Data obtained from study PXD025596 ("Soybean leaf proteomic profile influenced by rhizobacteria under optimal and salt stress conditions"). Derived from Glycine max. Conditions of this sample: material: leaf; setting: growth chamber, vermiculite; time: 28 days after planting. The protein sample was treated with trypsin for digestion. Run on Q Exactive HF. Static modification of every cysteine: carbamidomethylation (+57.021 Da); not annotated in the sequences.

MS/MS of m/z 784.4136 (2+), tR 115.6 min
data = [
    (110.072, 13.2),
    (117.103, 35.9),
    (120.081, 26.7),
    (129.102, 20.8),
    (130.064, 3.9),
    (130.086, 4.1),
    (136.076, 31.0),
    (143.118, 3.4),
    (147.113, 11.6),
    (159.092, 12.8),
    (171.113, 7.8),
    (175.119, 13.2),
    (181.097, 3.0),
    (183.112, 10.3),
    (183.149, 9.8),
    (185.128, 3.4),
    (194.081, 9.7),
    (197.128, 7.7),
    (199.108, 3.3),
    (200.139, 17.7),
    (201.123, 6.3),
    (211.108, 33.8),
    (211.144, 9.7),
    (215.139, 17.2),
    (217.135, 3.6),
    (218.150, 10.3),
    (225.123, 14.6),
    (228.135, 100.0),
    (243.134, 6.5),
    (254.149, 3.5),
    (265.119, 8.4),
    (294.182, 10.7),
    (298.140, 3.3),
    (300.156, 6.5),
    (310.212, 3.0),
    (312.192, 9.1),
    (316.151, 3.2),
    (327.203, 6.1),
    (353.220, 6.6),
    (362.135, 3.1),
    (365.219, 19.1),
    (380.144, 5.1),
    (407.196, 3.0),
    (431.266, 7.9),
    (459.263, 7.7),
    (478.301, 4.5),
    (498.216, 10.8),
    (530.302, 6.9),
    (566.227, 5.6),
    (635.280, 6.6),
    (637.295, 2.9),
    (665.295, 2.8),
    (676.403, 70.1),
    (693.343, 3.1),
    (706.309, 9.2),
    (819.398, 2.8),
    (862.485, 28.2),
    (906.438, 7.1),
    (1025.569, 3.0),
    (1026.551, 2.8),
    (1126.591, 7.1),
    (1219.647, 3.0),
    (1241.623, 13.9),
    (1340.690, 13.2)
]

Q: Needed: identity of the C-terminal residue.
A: K = lysine.

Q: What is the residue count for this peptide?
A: 13 residues in total.

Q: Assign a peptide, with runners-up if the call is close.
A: VQVDTYWPTLFAK
Probability: 99%

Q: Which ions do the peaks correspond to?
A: b2 at 228.135, y6 at 676.403, b2-NH3 at 211.108, imm(Y) at 136.076, y7 at 862.485, imm(F) at 120.081, y1-H2O at 129.102, y3 at 365.219, a2 at 200.139, int TL at 215.139, y10 at 1241.623, y11 at 1340.690, imm(W) at 159.092, y1 at 147.113, int PTL-H2O at 294.182, y2 at 218.150, int PTL at 312.192, int TY at 265.119, int PT-CO at 171.113, int PTLF at 459.263, int TL-H2O at 197.128, y9 at 1126.591, int PTLFA at 530.302, y2-NH3 at 201.123, b3 at 327.203, int DTYW at 566.227, int DTY at 380.144, y4 at 478.301, y1-NH3 at 130.086, int PT at 199.108, int VDT-H2O at 298.140, int VDT at 316.151, int DTY-H2O at 362.135, int PT-H2O at 181.097

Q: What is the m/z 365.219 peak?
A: The peak at m/z 365.219 is y3: the last 3 residues (FAK), charge 1+.